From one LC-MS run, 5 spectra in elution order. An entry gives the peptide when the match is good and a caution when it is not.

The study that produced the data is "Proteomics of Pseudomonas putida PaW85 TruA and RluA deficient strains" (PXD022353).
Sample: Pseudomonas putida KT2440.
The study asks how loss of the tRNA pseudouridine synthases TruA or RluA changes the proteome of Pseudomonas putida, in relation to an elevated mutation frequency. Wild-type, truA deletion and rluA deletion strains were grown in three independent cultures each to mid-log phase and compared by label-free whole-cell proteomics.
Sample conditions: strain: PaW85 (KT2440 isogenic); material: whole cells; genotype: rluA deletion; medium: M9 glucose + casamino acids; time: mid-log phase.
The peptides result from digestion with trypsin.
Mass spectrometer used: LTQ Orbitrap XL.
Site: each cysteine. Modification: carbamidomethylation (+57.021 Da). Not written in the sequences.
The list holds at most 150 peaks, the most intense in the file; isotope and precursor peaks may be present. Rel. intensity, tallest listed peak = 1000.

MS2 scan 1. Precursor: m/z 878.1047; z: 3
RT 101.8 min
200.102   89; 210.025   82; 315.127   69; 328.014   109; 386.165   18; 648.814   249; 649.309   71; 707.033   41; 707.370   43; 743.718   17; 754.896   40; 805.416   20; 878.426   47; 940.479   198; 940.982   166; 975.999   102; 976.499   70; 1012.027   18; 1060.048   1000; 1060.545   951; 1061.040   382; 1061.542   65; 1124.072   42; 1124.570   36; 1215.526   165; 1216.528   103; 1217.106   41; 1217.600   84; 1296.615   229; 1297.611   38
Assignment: AQGEQPAAGNVTPAITGASSYTTQRR
Confidence: 90%
Matched intensity: 74%
From protein: Motility protein fimV (fimV, Q88LE1)
Measured neutral mass: 2631.292 Da
Matched peaks: b2 = 200.102; internal QGE = 315.127; b4 = 386.165; y14^2 = 754.896; y15^2 = 805.416; y18^2 = 940.479; y18^2 13C = 940.982; y19^2 = 975.999; y19^2 13C = 976.499; y21^2 = 1060.048; y21^2 13C = 1060.545; y21^2 13C2 = 1061.040; y21^2 13C3 = 1061.542; y22^2 = 1124.072; y22^2 13C = 1124.570; y24^2 = 1217.106; y24^2 13C = 1217.600

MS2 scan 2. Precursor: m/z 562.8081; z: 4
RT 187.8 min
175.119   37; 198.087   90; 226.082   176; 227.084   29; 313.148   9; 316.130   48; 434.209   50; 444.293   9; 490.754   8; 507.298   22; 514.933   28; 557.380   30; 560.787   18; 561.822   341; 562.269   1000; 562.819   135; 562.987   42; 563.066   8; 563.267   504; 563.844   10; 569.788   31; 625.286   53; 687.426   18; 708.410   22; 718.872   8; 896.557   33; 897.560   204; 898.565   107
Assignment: ERMAHIELASPVAHIWFLK
Confidence: 90%
Matched intensity: 7%
From protein: DNA-directed RNA polymerase subunit beta' (rpoC, Q88QP1)
Measured neutral mass: 2247.203 Da
Matched peaks: b5^2 = 313.148; b7^2 = 434.209; b8^2 = 490.754; y8^2 = 507.298; b14^3 = 514.933; b10-H2O^2 = 560.787; b10^2 = 569.788; b5 = 625.286

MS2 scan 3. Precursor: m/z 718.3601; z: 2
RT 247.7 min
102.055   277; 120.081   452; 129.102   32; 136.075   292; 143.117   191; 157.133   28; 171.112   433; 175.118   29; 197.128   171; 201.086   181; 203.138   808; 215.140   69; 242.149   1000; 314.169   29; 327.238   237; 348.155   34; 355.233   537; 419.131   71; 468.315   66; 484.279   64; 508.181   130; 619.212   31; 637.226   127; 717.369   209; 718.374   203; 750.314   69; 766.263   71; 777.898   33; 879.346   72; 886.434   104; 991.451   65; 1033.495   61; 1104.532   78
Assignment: GLAIIEECFAEIA
Confidence: 50%
Alternative assignments: GLAIIEECFAELA (prob. 50%)
Mass alone cannot separate the I and L versions.
Measured neutral mass: 1434.706 Da
Matched peaks, taking the likeliest candidate: imm(E) = 102.055; imm(F) = 120.081; a2 = 143.117; b2 = 171.112; internal AE = 201.086; y2 = 203.138; b3 = 242.149; y3-H2O = 314.169; a4 = 327.238; internal FAE = 348.155; b4 = 355.233; b5 = 468.315; internal ECFA = 508.181; b8 = 886.434; b9 = 1033.495; b10 = 1104.532

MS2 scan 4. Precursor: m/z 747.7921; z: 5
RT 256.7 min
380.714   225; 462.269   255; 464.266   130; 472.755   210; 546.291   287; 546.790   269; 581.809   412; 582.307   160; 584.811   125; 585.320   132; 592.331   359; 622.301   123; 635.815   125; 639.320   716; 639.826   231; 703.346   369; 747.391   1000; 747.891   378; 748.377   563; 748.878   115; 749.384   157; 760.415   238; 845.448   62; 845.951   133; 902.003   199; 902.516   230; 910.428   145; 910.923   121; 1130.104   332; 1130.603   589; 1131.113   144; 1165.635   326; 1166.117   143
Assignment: RGIHQPAPSFADQAGGNDLLETGIKVIDLVCPFAK
Confidence: 90%
Matched intensity: 65%
From protein: ATP synthase subunit beta (atpD, Q88BX4)
Measured neutral mass: 3733.924 Da
Matched peaks: b7^2 = 380.714; y4 = 462.269; b4 = 464.266; b9^2 = 472.755; b10^2 = 546.291; b10^2 13C = 546.790; b11^2 = 581.809; b11^2 13C = 582.307; b5 = 592.331; y5 = 622.301; b12^2 = 639.320; b12^2 13C = 639.826; b13^2 = 703.346; b7 = 760.415; y16^2 = 902.003; b18^2 = 910.428; b18^2 13C = 910.923; y21^2 = 1130.104; y21^2 13C = 1130.603; y21^2 13C2 = 1131.113; y22^2 = 1165.635

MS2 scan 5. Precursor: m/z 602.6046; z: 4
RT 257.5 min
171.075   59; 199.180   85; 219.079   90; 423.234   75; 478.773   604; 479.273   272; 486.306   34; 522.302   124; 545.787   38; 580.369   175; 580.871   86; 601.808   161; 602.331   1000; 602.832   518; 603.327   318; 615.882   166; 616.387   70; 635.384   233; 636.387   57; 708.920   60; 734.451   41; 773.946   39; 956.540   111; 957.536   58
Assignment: RALLAHLITLGAWEQVLVFTR
Confidence: 90%
Matched intensity: 25%
From protein: ATP-dependent RNA helicase RhlE (rhlE, Q88D48)
Measured neutral mass: 2406.389 Da
Matched peaks: y3 = 423.234; b9-H2O^2 = 486.306; y4 = 522.302; b11^2 = 580.369; b11^2 13C = 580.871; b12^2 = 615.882; b12^2 13C = 616.387; y5 = 635.384; y5 13C = 636.387; b13^2 = 708.920; y6 = 734.451